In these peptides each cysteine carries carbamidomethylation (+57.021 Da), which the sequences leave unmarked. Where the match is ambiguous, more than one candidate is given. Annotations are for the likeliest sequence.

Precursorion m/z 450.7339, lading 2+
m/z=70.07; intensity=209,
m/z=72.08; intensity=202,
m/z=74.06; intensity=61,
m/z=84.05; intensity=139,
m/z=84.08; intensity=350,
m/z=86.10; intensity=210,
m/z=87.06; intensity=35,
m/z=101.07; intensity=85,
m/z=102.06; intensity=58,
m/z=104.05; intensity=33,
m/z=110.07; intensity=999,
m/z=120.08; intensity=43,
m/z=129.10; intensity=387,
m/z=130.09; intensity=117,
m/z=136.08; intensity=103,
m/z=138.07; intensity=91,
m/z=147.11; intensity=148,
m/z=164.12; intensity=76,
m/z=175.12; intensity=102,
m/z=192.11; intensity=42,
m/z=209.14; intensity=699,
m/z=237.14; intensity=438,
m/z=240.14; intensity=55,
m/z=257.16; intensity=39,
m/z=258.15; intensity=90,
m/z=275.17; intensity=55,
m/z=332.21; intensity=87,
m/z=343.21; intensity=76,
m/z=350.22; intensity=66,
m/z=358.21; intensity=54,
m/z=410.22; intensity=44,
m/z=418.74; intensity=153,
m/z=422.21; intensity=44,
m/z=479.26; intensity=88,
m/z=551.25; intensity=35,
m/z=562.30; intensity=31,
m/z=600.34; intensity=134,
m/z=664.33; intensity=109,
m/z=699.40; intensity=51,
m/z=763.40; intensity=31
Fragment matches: y1 = 147.11, y2 = 275.17, y3 = 422.21, y4 = 551.25, y5 = 664.33, y6 = 763.40, b2 = 237.14, b3 = 350.22, b4 = 479.26, b4^2 = 240.14, y1-H2O = 129.10, y1-NH3 = 130.09, y2-H2O = 257.16, y2-NH3 = 258.15, y3-CH4SO = 358.21, y5-CH4SO = 600.34, y6-CH4SO = 699.40, b3-H2O = 332.21, b5-CH4SO = 562.30, a2 = 209.14, p-CH4SO^2 = 418.74, immonium V = 72.08, immonium E-H2O = 84.05, immonium K-NH3 = 84.08, immonium L/I = 86.10, immonium Q = 101.07, immonium E = 102.06, immonium M = 104.05, immonium H = 110.07
Potential peptides:
1. HVLEM[Oxidation]QK	firm
Mods: oxidation on M5; Formula: C38H65N11O12S; Monoisotopic mass: 899.4535 Da; Cleavages seen: 6 of 6; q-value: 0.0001; Order not shown by the fragments: none

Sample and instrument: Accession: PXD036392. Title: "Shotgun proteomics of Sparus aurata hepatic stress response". Sample origin: Sparus aurata. Conditions of this sample: material: liver; trial: hypoxia; time: 48 h. For digestion, trypsin was used. Acquired on Q Exactive.